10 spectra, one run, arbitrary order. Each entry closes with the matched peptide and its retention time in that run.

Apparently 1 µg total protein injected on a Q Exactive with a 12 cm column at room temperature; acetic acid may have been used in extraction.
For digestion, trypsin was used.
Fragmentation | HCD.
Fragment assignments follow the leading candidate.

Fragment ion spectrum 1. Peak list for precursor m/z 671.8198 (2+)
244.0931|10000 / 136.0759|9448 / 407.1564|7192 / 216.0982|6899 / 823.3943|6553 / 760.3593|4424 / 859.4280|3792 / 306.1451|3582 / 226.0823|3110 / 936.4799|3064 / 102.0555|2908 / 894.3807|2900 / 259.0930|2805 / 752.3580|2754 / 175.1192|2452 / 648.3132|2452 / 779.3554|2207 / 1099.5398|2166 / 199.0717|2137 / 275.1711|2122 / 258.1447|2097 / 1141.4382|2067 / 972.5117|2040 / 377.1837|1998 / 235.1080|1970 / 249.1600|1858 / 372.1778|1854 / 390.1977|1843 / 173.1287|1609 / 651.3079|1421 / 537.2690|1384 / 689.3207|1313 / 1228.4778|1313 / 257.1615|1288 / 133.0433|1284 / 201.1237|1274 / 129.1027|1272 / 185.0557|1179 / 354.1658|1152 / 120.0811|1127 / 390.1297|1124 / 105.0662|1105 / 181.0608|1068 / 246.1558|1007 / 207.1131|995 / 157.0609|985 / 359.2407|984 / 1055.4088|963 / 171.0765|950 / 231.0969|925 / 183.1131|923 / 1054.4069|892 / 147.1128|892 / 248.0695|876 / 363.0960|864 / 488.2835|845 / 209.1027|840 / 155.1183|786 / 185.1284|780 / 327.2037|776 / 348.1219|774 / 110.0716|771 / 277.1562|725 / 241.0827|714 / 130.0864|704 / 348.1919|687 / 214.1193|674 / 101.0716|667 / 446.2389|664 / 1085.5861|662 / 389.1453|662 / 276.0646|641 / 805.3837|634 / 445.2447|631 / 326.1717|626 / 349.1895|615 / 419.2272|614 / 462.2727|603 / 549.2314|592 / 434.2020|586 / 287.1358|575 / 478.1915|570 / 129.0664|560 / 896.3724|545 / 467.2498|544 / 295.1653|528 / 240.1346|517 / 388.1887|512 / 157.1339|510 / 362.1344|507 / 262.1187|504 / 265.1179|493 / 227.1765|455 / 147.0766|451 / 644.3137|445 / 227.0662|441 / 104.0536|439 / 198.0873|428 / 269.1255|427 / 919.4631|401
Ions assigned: {"147.1128": "y1 +K", "275.1711": "y2 +Q", "390.1977": "y3 +D", "537.2690": "y4 +F", "651.3079": "y5 +N", "752.3580": "y6 +T", "823.3943": "y7 +A", "936.4799": "y8 +I", "1099.5398": "y9 +Y", "244.0931": "b2 +NE", "407.1564": "b3 +Y", "129.1027": "y1-H2O", "130.0864": "y1-NH3", "257.1615": "y2-H2O", "258.1447": "y2-NH3", "805.3837": "y7-H2O", "226.0823": "b2-H2O", "227.0662": "b2-NH3", "389.1453": "b3-H2O", "390.1297": "b3-NH3", "216.0982": "a2", "157.1339": "int(IA-CO)", "185.1284": "int(IA)", "249.1600": "int(YI-CO)", "262.1187": "int(NF)", "269.1255": "int(ATN-H2O)", "277.1562": "int(YI)", "287.1358": "int(ATN)", "348.1919": "int(YIA)", "434.2020": "int(ATNF)", "478.1915": "int(TNFD)", "101.0716": "immonium Q", "102.0555": "immonium E", "120.0811": "immonium F", "136.0759": "immonium Y"}
Candidate: NEYIATNFDQK [99%]
Eluted at 33.0 min

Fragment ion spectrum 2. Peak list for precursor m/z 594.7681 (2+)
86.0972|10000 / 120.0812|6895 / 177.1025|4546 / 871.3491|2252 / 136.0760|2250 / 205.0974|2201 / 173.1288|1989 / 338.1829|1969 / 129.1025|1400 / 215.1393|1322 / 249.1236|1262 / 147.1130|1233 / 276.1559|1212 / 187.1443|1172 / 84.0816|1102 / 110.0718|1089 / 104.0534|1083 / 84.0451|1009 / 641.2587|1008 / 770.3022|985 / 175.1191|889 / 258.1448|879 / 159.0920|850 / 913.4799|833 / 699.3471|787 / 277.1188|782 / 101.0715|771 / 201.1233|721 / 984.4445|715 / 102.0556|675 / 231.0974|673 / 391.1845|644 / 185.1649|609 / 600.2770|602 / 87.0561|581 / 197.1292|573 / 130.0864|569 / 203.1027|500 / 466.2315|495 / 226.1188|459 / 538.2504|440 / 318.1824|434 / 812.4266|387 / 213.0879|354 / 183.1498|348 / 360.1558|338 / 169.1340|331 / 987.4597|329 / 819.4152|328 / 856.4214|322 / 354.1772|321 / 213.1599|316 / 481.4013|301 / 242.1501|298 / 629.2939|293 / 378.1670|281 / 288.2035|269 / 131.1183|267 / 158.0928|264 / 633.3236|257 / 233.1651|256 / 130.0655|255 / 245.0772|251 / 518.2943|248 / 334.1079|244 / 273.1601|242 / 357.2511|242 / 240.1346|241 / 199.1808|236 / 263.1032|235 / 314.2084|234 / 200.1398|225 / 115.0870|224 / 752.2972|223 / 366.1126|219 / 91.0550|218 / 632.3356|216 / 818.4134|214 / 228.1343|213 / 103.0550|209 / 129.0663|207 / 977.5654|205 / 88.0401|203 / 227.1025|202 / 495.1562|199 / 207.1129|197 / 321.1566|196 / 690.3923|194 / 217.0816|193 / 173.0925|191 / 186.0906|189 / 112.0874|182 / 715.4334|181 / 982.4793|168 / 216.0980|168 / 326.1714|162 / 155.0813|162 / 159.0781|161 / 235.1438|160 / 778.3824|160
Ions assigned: {"147.1130": "y1 +K", "276.1559": "y2 +E", "391.1845": "y3 +D", "538.2504": "y4 +F", "641.2587": "y5 +C", "770.3022": "y6 +E", "871.3491": "y7 +T", "984.4445": "y8 +L", "205.0974": "b2 +GF", "318.1824": "b3 +L", "129.1025": "y1-H2O", "130.0864": "y1-NH3", "258.1448": "y2-H2O", "752.2972": "y6-H2O", "177.1025": "a2", "187.1443": "int(LT-CO)", "197.1292": "int(LT-H2O)", "203.1027": "int(TE-CO)", "213.0879": "int(TE-H2O)", "215.1393": "int(LT)", "217.0816": "int(DE-CO)", "231.0974": "int(TE)", "245.0772": "int(DE)", "263.1032": "int(FD)", "334.1079": "int(TEC)", "366.1126": "int(CFD)", "495.1562": "int(ECFD)", "84.0451": "immonium E-H2O", "84.0816": "immonium K-NH3", "86.0972": "immonium L/I", "88.0401": "immonium D", "102.0556": "immonium E", "120.0812": "immonium F"}
Candidate: GFLTECFDEK [99%]
Eluted at 56.6 min

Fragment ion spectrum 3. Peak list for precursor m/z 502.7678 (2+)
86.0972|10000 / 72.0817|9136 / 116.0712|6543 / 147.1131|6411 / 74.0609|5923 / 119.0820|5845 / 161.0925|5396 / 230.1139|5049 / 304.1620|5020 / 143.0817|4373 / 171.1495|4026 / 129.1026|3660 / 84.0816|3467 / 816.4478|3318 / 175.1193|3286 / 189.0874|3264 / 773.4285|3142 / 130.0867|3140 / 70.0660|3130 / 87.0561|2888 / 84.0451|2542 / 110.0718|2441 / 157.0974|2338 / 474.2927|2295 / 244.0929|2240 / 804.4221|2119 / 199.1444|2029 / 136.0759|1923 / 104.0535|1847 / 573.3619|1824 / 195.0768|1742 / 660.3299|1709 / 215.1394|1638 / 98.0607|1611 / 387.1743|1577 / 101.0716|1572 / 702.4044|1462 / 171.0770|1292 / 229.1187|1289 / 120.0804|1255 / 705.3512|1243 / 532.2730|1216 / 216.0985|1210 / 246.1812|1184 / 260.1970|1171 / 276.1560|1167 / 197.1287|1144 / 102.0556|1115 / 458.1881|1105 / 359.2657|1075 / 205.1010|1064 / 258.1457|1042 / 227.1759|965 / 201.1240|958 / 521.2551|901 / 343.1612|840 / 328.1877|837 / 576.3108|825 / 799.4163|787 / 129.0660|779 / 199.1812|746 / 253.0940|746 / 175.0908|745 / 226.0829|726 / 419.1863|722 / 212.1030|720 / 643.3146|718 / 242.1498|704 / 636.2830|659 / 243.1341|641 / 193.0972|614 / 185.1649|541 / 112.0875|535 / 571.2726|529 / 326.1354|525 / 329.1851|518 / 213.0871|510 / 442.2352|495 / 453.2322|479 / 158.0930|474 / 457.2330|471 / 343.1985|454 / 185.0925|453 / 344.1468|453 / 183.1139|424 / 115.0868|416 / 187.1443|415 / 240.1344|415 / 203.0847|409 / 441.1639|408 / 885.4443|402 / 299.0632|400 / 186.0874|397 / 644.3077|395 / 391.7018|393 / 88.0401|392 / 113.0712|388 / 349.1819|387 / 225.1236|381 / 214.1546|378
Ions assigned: {"147.1131": "y1 +K", "246.1812": "y2 +V", "359.2657": "y3 +L", "474.2927": "y4 +D", "573.3619": "y5 +V", "702.4044": "y6 +E", "816.4478": "y7 +N", "189.0874": "b2 +ST", "129.1026": "y1-H2O", "130.0867": "y1-NH3", "799.4163": "y7-NH3", "171.0770": "b2-H2O", "161.0925": "a2", "326.1354": "int(EVD-H2O)", "328.1877": "int(VDL)", "343.1612": "int(NEV)", "344.1468": "int(EVD)", "457.2330": "int(EVDL)", "458.1881": "int(NEVD)", "72.0817": "immonium V", "74.0609": "immonium T", "84.0451": "immonium E-H2O", "84.0816": "immonium K-NH3", "86.0972": "immonium L/I", "87.0561": "immonium N", "88.0401": "immonium D", "102.0556": "immonium E"}
Candidate: STNEVDLVK [99%]
Eluted at 20.9 min

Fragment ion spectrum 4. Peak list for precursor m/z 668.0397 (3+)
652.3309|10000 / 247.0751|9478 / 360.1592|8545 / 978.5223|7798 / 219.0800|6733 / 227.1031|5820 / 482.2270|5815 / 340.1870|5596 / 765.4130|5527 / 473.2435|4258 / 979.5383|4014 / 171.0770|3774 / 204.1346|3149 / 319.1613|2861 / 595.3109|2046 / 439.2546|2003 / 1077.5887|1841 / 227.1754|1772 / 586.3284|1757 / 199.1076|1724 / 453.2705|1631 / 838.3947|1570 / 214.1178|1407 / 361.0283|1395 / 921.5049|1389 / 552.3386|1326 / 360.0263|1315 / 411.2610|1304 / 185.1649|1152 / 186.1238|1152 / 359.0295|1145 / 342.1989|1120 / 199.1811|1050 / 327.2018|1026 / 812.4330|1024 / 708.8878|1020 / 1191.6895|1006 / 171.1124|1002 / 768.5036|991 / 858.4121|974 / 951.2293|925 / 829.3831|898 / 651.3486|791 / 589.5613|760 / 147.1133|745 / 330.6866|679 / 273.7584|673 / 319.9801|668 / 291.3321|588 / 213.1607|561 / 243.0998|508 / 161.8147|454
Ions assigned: {"147.1133": "y1 +K", "204.1346": "y2 +G", "319.1613": "y3 +N[+0.9840]", "482.2270": "y4 +Y", "595.3109": "y5 +I", "652.3309": "y6 +G", "765.4130": "y7 +I", "921.5049": "y9 +GV", "978.5223": "y10 +G", "1077.5887": "y11 +V", "708.8878": "y14^2+ +PEL", "247.0751": "b2 +DM", "360.1592": "b3 +I", "473.2435": "b4 +I", "586.3284": "b5 +L", "186.1238": "y2-H2O", "219.0800": "a2", "171.1124": "int(IG)", "185.1649": "int(LV-CO)", "199.1076": "int(PE-CO)", "199.1811": "int(II-CO)", "213.1607": "int(LV)", "214.1178": "int(VGG)", "227.1031": "int(PE)", "227.1754": "int(II)", "327.2018": "int(LVGG)", "340.1870": "int(LPE)", "439.2546": "int(PELV)", "453.2705": "int(ILPE)"}
Candidate: DMIILPELVGGVIGIYN[+0.9840]GK [99%]
Eluted at 100.8 min

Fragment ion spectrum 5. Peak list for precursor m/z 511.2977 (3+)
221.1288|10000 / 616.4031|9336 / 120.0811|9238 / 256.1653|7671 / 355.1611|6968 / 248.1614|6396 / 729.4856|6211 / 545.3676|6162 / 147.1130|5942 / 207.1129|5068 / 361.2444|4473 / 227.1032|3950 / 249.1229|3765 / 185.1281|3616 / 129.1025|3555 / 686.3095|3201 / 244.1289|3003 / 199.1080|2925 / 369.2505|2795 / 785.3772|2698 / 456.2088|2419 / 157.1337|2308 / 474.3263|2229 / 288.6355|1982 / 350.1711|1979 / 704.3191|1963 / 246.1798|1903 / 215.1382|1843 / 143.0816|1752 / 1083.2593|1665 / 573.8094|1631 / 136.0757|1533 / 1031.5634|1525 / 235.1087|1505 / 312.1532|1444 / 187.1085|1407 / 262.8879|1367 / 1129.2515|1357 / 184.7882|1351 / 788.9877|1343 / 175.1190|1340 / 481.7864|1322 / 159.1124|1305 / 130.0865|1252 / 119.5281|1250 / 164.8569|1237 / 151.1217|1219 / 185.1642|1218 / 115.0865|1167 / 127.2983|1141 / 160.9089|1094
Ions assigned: {"147.1130": "y1 +K", "248.1614": "y2 +T", "361.2444": "y3 +L", "474.3263": "y4 +L", "545.3676": "y5 +A", "616.4031": "y6 +A", "729.4856": "y7 +L", "249.1229": "b2 +TF", "350.1711": "b3 +T", "704.3191": "b6 +PEQ", "129.1025": "y1-H2O", "130.0865": "y1-NH3", "686.3095": "b6-H2O", "785.3772": "b7-H2O", "221.1288": "a2", "115.0865": "int(AA-CO)", "143.0816": "int(AA)", "157.1337": "int(LA-CO)", "185.1281": "int(LA)", "199.1080": "int(TP)", "215.1382": "int(LT)", "227.1032": "int(PE)", "256.1653": "int(LAA)", "355.1611": "int(PEQ)", "369.2505": "int(LAAL)", "456.2088": "int(TPEQ)", "120.0811": "immonium F"}
Candidate: TFTPEQVLAALLTK [99%]
Eluted at 90.2 min

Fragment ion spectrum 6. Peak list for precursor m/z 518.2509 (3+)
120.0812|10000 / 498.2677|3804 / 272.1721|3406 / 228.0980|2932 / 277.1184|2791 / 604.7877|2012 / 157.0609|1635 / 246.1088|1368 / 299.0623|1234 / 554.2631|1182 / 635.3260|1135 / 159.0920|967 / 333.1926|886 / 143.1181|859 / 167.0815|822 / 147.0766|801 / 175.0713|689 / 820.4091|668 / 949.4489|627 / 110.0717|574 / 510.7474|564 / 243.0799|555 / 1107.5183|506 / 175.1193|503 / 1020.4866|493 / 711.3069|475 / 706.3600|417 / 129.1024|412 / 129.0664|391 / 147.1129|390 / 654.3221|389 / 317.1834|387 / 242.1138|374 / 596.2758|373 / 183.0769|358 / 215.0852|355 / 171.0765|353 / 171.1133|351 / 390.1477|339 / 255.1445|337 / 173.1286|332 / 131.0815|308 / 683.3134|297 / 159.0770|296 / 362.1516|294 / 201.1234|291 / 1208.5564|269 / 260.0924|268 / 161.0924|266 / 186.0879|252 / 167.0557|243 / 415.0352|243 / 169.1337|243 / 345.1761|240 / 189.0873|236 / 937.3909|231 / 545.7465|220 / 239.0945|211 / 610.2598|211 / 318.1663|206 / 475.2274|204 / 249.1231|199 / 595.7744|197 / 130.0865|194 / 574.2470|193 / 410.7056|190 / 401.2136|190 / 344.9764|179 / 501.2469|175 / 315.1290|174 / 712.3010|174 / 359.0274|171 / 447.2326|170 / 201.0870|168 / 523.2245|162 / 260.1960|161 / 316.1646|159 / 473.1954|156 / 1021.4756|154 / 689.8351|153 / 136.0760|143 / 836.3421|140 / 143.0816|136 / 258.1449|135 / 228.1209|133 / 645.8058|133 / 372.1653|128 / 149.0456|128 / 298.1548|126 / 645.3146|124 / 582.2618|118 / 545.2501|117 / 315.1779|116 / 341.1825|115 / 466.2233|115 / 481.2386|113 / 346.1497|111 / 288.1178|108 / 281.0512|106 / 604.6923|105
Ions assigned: {"175.1193": "y1 +R", "272.1721": "y2 +P", "401.2136": "y3 +E", "498.2677": "y4 +P", "635.3260": "y5 +H", "318.1663": "y5^2+", "706.3600": "y6 +A", "820.4091": "y7 +N", "410.7056": "y7^2+", "949.4489": "y8 +E", "475.2274": "y8^2+", "1020.4866": "y9 +A", "510.7474": "y9^2+", "1107.5183": "y10 +S", "554.2631": "y10^2+", "1208.5564": "y11 +T", "604.7877": "y11^2+", "654.3221": "y12^2+ +V", "689.8351": "y13^2+ +A", "175.0713": "b2 +SS", "246.1088": "b3 +A", "345.1761": "b4 +V", "255.1445": "y2-NH3", "481.2386": "y4-NH3", "466.2233": "y8-H2O^2+", "545.7465": "y10-NH3^2+", "596.2758": "y11-NH3^2+", "645.3146": "y12-H2O^2+", "645.8058": "y12-NH3^2+", "157.0609": "b2-H2O", "228.0980": "b3-H2O", "147.0766": "a2", "317.1834": "a4", "131.0815": "int(SA-CO)", "143.1181": "int(AV-CO)", "159.0770": "int(SA)", "161.0924": "int(TS-CO)", "171.0765": "int(TS-H2O)", "171.1133": "int(AV)", "173.1286": "int(VT-CO)", "183.0769": "int(AE-H2O)", "186.0879": "int(NA)", "189.0873": "int(TS)", "201.0870": "int(AE)", "201.1234": "int(VT)", "258.1449": "int(SAV)", "288.1178": "int(SAE)", "315.1290": "int(AEN)", "110.0717": "immonium H"}
Candidate: SSAVTSAENAHPEPR [99%]
Eluted at 14.2 min

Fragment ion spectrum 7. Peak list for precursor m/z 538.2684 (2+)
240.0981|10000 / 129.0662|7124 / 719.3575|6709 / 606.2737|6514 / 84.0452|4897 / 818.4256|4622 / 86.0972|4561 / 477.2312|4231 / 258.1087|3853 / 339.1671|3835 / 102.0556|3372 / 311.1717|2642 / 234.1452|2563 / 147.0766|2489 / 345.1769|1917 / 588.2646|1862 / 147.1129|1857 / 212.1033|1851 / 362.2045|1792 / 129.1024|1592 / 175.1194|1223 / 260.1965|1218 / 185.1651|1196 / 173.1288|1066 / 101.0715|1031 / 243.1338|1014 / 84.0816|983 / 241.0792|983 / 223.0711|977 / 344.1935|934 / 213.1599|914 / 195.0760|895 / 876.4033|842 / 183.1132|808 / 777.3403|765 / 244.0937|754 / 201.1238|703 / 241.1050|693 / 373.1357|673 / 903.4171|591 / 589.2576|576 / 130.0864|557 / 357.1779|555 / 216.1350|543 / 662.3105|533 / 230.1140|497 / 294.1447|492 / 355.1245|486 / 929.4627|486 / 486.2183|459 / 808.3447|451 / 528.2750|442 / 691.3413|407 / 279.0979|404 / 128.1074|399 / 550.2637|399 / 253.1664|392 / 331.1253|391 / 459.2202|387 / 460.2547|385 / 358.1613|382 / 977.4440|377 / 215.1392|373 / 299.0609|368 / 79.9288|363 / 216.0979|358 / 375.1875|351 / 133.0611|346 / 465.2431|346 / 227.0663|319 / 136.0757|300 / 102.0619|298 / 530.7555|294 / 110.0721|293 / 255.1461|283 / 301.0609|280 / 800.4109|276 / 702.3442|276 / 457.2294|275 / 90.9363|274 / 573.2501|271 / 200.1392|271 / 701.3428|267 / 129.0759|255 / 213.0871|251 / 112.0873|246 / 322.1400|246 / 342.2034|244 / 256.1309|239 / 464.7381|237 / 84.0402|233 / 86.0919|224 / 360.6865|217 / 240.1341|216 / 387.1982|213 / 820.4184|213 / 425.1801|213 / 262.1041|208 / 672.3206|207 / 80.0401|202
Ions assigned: {"147.1129": "y1 +K", "234.1452": "y2 +S", "362.2045": "y3 +Q", "477.2312": "y4 +D", "606.2737": "y5 +E", "719.3575": "y6 +L", "818.4256": "y7 +V", "258.1087": "b2 +EQ", "357.1779": "b3 +V", "129.1024": "y1-H2O", "130.0864": "y1-NH3", "216.1350": "y2-H2O", "344.1935": "y3-H2O", "345.1769": "y3-NH3", "459.2202": "y4-H2O", "588.2646": "y5-H2O", "701.3428": "y6-H2O", "800.4109": "y7-H2O", "929.4627": "y8-NH3", "464.7381": "y8-H2O^2+", "240.0981": "b2-H2O", "241.0792": "b2-NH3", "339.1671": "b3-H2O", "102.0556": "a1", "230.1140": "a2", "185.1651": "int(VL-CO)", "213.1599": "int(VL)", "215.1392": "int(LE-CO)", "216.0979": "int(QS)", "243.1338": "int(LE)", "244.0937": "int(DQ)", "331.1253": "int(DQS)", "342.2034": "int(VLE)", "355.1245": "int(EDQ-H2O)", "358.1613": "int(LED)", "373.1357": "int(EDQ)", "457.2294": "int(VLED)", "486.2183": "int(LEDQ)", "84.0452": "immonium E-H2O", "84.0816": "immonium K-NH3", "86.0972": "immonium L/I", "101.0715": "immonium Q"}
Candidate: EQVLEDQSK [99%]
Eluted at 11.6 min

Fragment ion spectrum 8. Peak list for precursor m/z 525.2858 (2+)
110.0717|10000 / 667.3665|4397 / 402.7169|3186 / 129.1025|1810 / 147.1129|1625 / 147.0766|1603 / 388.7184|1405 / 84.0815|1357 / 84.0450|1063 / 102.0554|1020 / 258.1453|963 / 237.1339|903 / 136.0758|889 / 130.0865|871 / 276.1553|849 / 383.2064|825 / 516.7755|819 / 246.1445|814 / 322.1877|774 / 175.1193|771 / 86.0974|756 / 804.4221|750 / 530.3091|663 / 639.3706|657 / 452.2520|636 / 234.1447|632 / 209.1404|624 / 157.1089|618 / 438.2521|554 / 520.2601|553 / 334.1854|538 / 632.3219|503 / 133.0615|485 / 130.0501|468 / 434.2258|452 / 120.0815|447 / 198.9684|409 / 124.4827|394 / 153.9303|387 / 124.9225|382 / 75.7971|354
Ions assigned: {"147.0766": "y1 +Q", "246.1445": "y2 +V", "383.2064": "y3 +H", "520.2601": "y4 +H", "530.3091": "b4", "667.3665": "b5 +H", "334.1854": "b5^2+", "804.4221": "b6 +H", "402.7169": "b6^2+", "452.2520": "b7^2+ +V", "130.0501": "y1-NH3", "237.1339": "b2-NH3", "639.3706": "a5", "516.7755": "p-NH3^2+", "84.0450": "immonium Q-NH3", "86.0974": "immonium L/I", "110.0717": "immonium H", "136.0758": "immonium Y"}
Candidate: RPYIHHVQ [95%]
Eluted at 8.0 min

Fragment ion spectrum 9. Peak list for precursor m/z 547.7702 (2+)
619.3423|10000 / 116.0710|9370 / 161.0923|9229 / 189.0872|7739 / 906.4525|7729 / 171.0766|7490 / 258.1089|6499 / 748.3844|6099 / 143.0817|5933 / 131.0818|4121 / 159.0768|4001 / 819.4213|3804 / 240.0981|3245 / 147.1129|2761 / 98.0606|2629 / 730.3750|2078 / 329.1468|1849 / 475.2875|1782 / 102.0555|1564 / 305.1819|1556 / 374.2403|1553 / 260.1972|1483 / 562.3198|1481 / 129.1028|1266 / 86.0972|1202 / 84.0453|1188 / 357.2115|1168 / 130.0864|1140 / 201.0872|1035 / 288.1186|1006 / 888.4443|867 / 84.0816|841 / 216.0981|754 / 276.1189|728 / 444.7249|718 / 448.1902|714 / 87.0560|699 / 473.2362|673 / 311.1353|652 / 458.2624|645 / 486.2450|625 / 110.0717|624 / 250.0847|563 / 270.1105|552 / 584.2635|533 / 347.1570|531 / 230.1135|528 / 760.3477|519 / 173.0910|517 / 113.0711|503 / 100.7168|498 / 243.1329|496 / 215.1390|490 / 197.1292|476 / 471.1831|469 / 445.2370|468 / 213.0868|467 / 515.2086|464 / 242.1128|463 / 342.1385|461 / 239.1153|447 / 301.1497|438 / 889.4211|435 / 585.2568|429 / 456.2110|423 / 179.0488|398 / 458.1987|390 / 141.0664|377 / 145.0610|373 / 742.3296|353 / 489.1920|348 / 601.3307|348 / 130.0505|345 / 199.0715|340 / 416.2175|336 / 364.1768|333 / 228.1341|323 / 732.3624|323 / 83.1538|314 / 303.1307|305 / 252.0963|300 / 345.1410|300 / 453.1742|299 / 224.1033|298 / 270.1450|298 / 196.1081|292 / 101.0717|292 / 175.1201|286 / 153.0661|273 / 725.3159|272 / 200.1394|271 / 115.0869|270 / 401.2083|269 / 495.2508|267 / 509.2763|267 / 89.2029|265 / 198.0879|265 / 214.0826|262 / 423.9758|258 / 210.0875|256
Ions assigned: {"147.1129": "y1 +K", "260.1972": "y2 +L", "374.2403": "y3 +N", "475.2875": "y4 +T", "562.3198": "y5 +S", "619.3423": "y6 +G", "748.3844": "y7 +E", "819.4213": "y8 +A", "906.4525": "y9 +S", "189.0872": "b2 +ST", "276.1189": "b3 +S", "347.1570": "b4 +A", "129.1028": "y1-H2O", "130.0864": "y1-NH3", "357.2115": "y3-NH3", "458.2624": "y4-NH3", "601.3307": "y6-H2O", "730.3750": "y7-H2O", "401.2083": "y8-H2O^2+", "888.4443": "y9-H2O", "889.4211": "y9-NH3", "444.7249": "y9-H2O^2+", "495.2508": "y10-H2O^2+", "171.0766": "b2-H2O", "258.1089": "b3-H2O", "329.1468": "b4-H2O", "515.2086": "b6-H2O", "161.0923": "a2", "131.0818": "int(SA-CO)", "141.0664": "int(SA-H2O)", "145.0610": "int(GS)", "159.0768": "int(SA)", "173.0910": "int(AE-CO)", "198.0879": "int(TN-H2O)", "200.1394": "int(NL-CO)", "201.0872": "int(AE)", "216.0981": "int(TN)", "228.1341": "int(NL)", "270.1105": "int(SAE-H2O)", "288.1186": "int(SAE)", "303.1307": "int(STN)", "345.1410": "int(SAEG)", "416.2175": "int(STNL)", "84.0453": "immonium E-H2O", "84.0816": "immonium K-NH3", "86.0972": "immonium L/I", "87.0560": "immonium N", "102.0555": "immonium E"}
Candidate: STSAEGSTNLK [99%]
Eluted at 8.7 min

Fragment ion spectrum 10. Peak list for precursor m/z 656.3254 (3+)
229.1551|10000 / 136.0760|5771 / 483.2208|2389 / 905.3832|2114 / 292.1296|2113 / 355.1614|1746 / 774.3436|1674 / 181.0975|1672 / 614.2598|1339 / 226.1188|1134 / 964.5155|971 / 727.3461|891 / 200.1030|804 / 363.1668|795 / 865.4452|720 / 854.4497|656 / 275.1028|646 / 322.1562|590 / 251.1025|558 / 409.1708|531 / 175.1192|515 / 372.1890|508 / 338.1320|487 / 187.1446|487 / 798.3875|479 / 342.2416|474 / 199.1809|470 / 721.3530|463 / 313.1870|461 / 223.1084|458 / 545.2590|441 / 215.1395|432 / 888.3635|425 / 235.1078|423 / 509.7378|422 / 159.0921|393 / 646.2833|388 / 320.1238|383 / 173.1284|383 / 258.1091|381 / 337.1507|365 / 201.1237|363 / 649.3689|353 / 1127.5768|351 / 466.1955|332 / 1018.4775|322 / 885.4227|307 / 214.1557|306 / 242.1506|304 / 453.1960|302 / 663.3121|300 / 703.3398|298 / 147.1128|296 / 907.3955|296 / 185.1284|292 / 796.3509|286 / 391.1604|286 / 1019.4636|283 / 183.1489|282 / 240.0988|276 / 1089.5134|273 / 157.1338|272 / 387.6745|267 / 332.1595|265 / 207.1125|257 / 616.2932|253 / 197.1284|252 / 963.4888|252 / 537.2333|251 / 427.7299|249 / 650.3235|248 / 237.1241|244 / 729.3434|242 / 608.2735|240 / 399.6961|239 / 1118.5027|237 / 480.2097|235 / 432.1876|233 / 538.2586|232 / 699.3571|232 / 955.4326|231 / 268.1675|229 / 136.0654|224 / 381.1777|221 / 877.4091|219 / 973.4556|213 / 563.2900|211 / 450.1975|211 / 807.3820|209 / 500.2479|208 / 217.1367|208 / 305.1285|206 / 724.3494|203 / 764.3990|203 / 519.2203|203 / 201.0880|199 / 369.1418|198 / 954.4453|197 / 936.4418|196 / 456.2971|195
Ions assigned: {"229.1551": "y2 +PL", "342.2416": "y3 +L", "292.1296": "b2 +YQ", "646.2833": "b5 +PQE", "774.3436": "b6 +Q", "905.3832": "b7 +M", "1018.4775": "b8 +I", "1089.5134": "b9 +A", "275.1028": "b2-NH3", "888.3635": "b7-NH3", "650.3235": "p-H2O^3+", "313.1870": "int(AQL)", "337.1507": "int(PQE-H2O)", "355.1614": "int(PQE)", "363.1668": "int(YAQ)", "409.1708": "int(ASSY)", "450.1975": "int(SYAQ)", "483.2208": "int(QPQE)", "614.2598": "int(PQEQM)", "727.3461": "int(PQEQMI)", "136.0760": "immonium Y"}
Candidate: YQPQEQMIASSYAQLPL [99%]
Eluted at 69.3 min